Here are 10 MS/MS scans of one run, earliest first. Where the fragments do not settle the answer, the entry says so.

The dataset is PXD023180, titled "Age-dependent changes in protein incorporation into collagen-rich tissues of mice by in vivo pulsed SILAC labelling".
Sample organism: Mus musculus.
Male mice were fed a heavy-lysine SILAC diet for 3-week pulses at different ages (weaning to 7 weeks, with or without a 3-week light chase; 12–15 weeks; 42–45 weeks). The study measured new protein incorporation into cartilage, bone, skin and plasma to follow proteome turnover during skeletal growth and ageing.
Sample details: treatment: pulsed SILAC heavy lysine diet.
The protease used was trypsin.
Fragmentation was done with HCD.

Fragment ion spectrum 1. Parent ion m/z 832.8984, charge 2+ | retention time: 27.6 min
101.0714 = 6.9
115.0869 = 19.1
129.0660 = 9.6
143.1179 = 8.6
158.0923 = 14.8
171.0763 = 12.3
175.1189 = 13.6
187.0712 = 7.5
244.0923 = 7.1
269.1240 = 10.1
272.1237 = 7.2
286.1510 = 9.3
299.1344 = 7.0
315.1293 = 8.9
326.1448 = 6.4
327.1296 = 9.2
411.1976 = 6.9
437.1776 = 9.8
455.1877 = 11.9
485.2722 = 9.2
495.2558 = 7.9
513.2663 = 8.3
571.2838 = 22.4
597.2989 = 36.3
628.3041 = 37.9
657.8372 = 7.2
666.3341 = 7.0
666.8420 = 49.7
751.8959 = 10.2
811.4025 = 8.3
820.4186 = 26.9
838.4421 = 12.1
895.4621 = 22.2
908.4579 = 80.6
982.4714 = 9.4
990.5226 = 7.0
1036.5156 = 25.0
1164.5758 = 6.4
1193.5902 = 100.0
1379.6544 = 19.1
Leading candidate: ADDAGAAGGPGGPGGPGLGGR selected as M+1
Estimated probability: 20%
Also possible: LEEEGQSLKEEM(ox)AR [5%]; something else [75%]
Another sequence also explains some of the peaks.
Labelled peaks, assuming the first:
175.1189	y1
187.0712	b2
158.0923	y1-NH3

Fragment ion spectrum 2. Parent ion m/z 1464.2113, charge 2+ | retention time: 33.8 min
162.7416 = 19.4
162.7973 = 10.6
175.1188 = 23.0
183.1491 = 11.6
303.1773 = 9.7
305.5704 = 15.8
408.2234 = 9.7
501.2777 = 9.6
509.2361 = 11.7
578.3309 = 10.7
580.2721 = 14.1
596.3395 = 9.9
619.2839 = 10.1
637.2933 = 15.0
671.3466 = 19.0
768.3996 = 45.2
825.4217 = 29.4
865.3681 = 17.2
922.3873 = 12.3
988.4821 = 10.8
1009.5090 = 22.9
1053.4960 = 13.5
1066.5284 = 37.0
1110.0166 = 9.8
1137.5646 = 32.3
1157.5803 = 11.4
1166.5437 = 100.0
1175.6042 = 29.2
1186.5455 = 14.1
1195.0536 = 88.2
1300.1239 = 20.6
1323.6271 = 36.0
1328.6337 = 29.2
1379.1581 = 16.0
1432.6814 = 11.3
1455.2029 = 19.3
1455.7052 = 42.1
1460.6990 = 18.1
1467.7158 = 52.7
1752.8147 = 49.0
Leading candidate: GLTGPIGP(ox)P(ox)GPAGAP(ox)GDKGEAGP(ox)SGPP(ox)GPTGAR
Estimated probability: 25%
Also possible: GLTGPIGP(ox)P(ox)GP(ox)AGAP(ox)GDKGEAGPSGPP(ox)GPTGAR [10%]; something else [65%]
The peaks do not settle the modification site.
Labelled peaks, assuming the first:
175.1188	y1
303.1773	y3
501.2777	y5
671.3466	y7
768.3996	y8
825.4217	y9
1467.7158	y16
1752.8147	y19
1053.4960	y24^2
1110.0166	y25^2
1166.5437	y26^2
1195.0536	y27^2
1300.1239	y29^2
1328.6337	y30^2
1379.1581	y31^2
596.3395	b7
1175.6042	b14
1460.6990	b17
1186.5455	y27-NH3^2
408.2234	b5-H2O
578.3309	b7-H2O
1455.2029	precursor-H2O^2
1455.7052	precursor-NH3^2
509.2361	internal P(ox)P(ox)GPAG

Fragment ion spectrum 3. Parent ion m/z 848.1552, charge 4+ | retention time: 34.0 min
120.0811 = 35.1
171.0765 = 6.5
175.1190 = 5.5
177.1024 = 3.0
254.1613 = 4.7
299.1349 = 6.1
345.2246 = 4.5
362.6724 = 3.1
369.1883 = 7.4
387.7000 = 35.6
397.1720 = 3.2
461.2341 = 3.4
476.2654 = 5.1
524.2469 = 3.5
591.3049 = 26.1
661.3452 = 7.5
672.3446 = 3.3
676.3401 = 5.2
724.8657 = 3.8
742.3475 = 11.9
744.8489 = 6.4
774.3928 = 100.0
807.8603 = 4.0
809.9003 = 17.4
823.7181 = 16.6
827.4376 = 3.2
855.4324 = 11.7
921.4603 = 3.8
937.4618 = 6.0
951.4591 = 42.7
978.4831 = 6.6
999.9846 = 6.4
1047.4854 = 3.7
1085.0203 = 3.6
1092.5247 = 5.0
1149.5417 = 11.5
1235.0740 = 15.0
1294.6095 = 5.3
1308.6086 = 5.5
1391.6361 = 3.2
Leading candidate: RPDTGASGLP(ox)GRP(ox)GPP(ox)GP(ox)P(ox)GPP(ox)GENGFP(ox)GQMGIR
Estimated probability: 75%
Also possible: something else [25%]
Labelled peaks:
175.1190	y1
345.2246	y3
476.2654	y4
661.3452	y6
774.3928	y7
387.7000	y7^2
921.4603	y8
461.2341	y8^2
978.4831	y9
1092.5247	y10
1391.6361	y13
744.8489	y14^2
254.1613	b2
369.1883	b3
742.3475	b8
855.4324	b9
591.3049	b12^2
676.3401	b14^2
724.8657	b15^2
809.9003	b17^2
951.4591	b20^2
999.9846	b21^2
1085.0203	b23^2
1149.5417	b24^2
1235.0740	b26^2
823.7181	b26^3
1308.6086	b27^2
362.6724	b8-H2O^2
827.4376	a9
171.0765	internal P(ox)G
299.1349	internal P(ox)GQ
397.1720	internal P(ox)GP(ox)P(ox)
120.0811	immonium F

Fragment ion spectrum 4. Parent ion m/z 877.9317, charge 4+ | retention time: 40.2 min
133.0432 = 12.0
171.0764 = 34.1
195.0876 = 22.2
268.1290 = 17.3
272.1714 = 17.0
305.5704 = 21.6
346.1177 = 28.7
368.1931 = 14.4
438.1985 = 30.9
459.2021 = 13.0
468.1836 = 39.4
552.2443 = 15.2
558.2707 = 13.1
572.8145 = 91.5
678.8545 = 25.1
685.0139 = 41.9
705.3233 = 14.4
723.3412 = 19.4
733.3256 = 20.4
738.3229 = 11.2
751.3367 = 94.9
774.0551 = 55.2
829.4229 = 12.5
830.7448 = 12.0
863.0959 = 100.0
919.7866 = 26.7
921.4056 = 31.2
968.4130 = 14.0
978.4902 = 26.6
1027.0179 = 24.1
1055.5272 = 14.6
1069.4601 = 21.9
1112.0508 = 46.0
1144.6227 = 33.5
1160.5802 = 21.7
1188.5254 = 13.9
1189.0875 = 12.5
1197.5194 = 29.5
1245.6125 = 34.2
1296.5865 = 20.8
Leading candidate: GHSGEP(ox)GLP(ox)GPP(ox)GPP(ox)GPP(ox)GQAVM(ox)PDGFIKAGQRPR
Estimated probability: 20%
Also possible: GHSGEP(ox)GLP(ox)GPP(ox)GPP(ox)GP(ox)P(ox)GQAVMPDGFIKAGQRPR [10%]; something else [70%]
The peaks do not settle the modification site.
Labelled peaks, assuming the first:
272.1714	y2
195.0876	b2
468.1836	b5
751.3367	b8
921.4056	b10
1188.5254	b13
733.3256	b8-H2O
723.3412	a8
268.1290	internal P(ox)GP
438.1985	internal P(ox)GPP(ox)G

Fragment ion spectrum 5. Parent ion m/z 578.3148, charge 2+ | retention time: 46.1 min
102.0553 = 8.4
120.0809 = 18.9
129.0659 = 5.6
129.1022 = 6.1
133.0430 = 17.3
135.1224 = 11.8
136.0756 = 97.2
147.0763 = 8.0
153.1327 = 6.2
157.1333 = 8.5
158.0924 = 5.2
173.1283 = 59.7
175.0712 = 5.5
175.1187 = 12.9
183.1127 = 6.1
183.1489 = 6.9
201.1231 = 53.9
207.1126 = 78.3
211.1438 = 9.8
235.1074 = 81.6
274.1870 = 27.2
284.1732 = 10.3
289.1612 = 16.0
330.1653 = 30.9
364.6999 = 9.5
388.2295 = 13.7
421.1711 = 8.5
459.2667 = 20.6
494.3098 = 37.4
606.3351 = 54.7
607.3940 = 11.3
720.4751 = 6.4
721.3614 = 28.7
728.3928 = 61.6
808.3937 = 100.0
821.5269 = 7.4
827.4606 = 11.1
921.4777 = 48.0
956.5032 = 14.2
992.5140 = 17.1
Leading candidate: SSC(cam)TIIPLMK(+6)
Estimated probability: 90%
Modifications: carbamidomethylation on C3 and a heavy SILAC label on K10; Order not shown by the fragments: P7-L8
Labelled peaks:
153.1327	y1
284.1732	y2
494.3098	y4
607.3940	y5
720.4751	y6
821.5269	y7
175.0712	b2
135.1224	y1-H2O
147.0763	a2
133.0430	immonium C(cam)

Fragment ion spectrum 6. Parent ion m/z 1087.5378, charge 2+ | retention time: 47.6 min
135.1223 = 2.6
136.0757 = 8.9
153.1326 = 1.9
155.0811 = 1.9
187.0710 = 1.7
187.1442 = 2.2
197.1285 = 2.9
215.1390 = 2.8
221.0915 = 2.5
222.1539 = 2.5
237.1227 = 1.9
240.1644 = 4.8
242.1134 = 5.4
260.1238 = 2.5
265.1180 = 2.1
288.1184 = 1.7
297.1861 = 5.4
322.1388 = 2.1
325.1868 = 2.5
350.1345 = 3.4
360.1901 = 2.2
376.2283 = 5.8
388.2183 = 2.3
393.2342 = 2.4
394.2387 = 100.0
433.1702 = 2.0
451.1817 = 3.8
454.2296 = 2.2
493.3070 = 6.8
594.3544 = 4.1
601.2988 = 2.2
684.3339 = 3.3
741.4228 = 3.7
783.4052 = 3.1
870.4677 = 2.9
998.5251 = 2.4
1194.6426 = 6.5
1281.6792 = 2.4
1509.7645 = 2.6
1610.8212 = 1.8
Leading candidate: ITYGETGGNSPVQEFTVPGSK(+6)
Estimated probability: 99%
Modifications: a heavy SILAC label on K21; Order not shown by the fragments: I1-T2, Y3-E5, G7-N9, P11-V12
Labelled peaks:
153.1326	y1
240.1644	y2
297.1861	y3
394.2387	y4
493.3070	y5
594.3544	y6
741.4228	y7
870.4677	y8
998.5251	y9
1194.6426	y11
1281.6792	y12
1509.7645	y15
1610.8212	y16
215.1390	b2
135.1223	y1-H2O
222.1539	y2-H2O
376.2283	y4-H2O
197.1285	b2-H2O
360.1901	b3-H2O
187.1442	a2
155.0811	internal PG
187.0710	internal GE
221.0915	internal YG
237.1227	internal TY-CO
242.1134	internal PGS
265.1180	internal TY
288.1184	internal GET
322.1388	internal TYG
325.1868	internal PVQ
350.1345	internal YGE
451.1817	internal TYGE
454.2296	internal PVQE
601.2988	internal PVQEF
136.0757	immonium Y

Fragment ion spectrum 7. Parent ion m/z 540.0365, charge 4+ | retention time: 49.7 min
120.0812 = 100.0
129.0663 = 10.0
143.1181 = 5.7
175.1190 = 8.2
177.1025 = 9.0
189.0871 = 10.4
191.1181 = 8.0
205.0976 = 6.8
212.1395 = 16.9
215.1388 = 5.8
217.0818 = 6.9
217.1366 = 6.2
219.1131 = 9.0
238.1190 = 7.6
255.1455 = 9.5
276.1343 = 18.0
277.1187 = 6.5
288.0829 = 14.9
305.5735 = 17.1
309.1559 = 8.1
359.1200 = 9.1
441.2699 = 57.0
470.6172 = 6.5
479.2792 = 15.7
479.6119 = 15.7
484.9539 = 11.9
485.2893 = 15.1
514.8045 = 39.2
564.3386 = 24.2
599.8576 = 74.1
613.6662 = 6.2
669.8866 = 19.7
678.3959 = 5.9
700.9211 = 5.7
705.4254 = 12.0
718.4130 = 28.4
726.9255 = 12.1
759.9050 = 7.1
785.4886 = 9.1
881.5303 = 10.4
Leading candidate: AGFAGDDAPR(cit)AVFPSIVGRPR
Estimated probability: 90%
Modifications: citrullination on R10; Order not shown by the fragments: A1-G2, A4-A8, P14-P20
Labelled peaks:
175.1190	y1
881.5303	y8
441.2699	y8^2
514.8045	y9^2
564.3386	y10^2
599.8576	y11^2
678.3959	y12^2
726.9255	y13^2
484.9539	y13^3
129.0663	b2
276.1343	b3
255.1455	y2-NH3
669.8866	y12-NH3^2
718.4130	y13-NH3^2
177.1025	internal GF-CO
191.1181	internal FA-CO
205.0976	internal GF
219.1131	internal FA
288.0829	internal GDD
359.1200	internal AGDD
120.0812	immonium F
485.2893	y13^3 13C

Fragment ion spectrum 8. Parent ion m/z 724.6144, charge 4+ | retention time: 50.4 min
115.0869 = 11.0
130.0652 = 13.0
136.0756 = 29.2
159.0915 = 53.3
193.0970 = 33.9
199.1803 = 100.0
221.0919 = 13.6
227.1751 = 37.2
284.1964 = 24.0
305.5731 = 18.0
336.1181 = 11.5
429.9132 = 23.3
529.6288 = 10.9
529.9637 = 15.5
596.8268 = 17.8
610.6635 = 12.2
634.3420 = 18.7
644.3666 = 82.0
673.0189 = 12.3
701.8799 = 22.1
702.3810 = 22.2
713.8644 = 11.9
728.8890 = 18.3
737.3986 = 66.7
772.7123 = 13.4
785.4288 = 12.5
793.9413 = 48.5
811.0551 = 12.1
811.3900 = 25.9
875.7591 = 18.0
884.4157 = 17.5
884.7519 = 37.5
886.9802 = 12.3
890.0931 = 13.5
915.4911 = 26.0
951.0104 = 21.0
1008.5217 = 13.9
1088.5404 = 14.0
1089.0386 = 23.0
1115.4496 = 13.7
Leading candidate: LLGYDRC(cam)DAGWLADGSVRYPISRPR selected as M+2
Estimated probability: 90%
Modifications: carbamidomethylation on C7; Order not shown by the fragments: Y4-R6, G15-R25
Labelled peaks:
644.3666	y11^2
429.9132	y11^3
701.8799	y12^2
737.3986	y13^2
793.9413	y14^2
529.6288	y14^3
886.9802	y15^2
915.4911	y16^2
610.6635	y16^3
951.0104	y17^2
634.3420	y17^3
1008.5217	y18^2
1088.5404	y19^2
227.1751	b2
284.1964	b3
728.8890	y13-NH3^2
785.4288	y14-NH3^2
199.1803	a2
193.0970	internal GY-CO
221.0919	internal GY
336.1181	internal GYD
136.0756	immonium Y
159.0915	immonium W
529.9637	y14^3 13C
702.3810	y12^2 13C
1089.0386	y19^2 13C

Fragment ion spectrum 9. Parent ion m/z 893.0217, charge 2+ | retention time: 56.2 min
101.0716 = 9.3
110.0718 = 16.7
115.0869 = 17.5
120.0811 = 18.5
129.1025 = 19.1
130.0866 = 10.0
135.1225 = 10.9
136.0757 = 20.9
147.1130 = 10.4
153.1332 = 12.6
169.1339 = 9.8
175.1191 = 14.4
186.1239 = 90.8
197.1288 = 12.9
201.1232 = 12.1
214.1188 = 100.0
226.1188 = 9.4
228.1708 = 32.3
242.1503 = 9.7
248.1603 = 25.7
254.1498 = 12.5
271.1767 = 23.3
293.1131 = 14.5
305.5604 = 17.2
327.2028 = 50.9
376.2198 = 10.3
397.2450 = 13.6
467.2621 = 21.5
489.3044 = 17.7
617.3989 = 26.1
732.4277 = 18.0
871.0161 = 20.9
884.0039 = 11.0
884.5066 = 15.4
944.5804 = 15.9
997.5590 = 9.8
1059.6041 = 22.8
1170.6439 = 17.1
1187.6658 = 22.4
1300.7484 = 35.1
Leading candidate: N(deam)VLRLQDLVDKLQTK selected as M+1
Estimated probability: 55%
Also possible: NVLRLQDLVDKLQTK selected as M+2 [25%]; NVLRLQ(deam)DLVDKLQTK selected as M+1 [5%]
A deamidated peptide is hard to tell from a heavier isotope of the unmodified one.
Labelled peaks, assuming the first:
147.1130	y1
248.1603	y2
376.2198	y3
489.3044	y4
617.3989	y5
732.4277	y6
944.5804	y8
1059.6041	y9
1187.6658	y10
1300.7484	y11
129.1025	y1-H2O
130.0866	y1-NH3
1170.6439	y10-NH3
467.2621	b4-NH3
884.0039	precursor-NH3^2
101.0716	immonium Q
884.5066	precursor-NH3^2 13C

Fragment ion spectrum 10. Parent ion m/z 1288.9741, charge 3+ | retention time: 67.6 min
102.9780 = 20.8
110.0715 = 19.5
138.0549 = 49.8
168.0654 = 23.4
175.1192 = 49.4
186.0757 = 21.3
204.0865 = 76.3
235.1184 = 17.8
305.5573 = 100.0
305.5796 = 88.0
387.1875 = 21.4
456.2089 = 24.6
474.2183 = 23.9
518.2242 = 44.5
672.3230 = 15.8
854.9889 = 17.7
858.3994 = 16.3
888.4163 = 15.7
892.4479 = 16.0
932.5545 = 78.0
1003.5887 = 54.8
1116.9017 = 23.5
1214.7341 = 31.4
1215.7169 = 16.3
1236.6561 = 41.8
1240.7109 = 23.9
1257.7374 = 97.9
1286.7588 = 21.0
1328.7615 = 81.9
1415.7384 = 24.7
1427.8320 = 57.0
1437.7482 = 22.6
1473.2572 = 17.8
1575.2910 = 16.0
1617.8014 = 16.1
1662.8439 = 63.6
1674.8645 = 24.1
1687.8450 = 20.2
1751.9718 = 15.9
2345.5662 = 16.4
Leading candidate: TGLDSPTGFDSSDITAN(deam)SFTVHWVAPRAPITGYIIR selected as M+1
Estimated probability: 40%
Also possible: TGLDSPTGFDSSDITANSFTVHWVAPRAPITGYIIR selected as M+2 [15%]; something else [45%]
A deamidated peptide is hard to tell from a heavier isotope of the unmodified one.
Labelled peaks, assuming the first:
175.1192	y1
932.5545	y8
1003.5887	y9
387.1875	b4
474.2183	b5
672.3230	b7
456.2089	b5-H2O
858.3994	b9-H2O
518.2242	internal PTGFD
110.0715	immonium H